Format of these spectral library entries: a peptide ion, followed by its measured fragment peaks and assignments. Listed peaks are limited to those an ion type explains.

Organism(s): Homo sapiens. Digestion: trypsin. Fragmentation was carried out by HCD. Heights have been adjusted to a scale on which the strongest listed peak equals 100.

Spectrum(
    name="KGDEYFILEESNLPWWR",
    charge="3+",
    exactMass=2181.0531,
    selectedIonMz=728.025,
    x=[644.329,120.081,853.409,175.119,322.669,102.055,966.499,136.076,199.180,740.324,243.133,227.175,958.486,871.454,361.197,547.276,757.413,202.082,215.139,1095.526,284.139,593.258,259.093,1087.540,159.092],
    i=[100.00,53.32,38.60,35.96,26.27,25.88,19.17,18.02,17.97,17.82,16.08,15.39,14.07,12.79,12.16,12.14,11.85,11.18,10.05,10.02,9.18,8.06,7.82,7.81,7.54],
    ion=["y_4","immonium F","b_7","y_1","y_4 2+","immonium E","b_8","immonium Y","int. IL-CO","b_6","int. LE","int. IL","y_7","y_6","y_2","y_3","y_5","int. SN","int. LE-CO","b_9","int. PW","b_5","int. EE","y_8","immonium W"]
)
Match confidence: 99%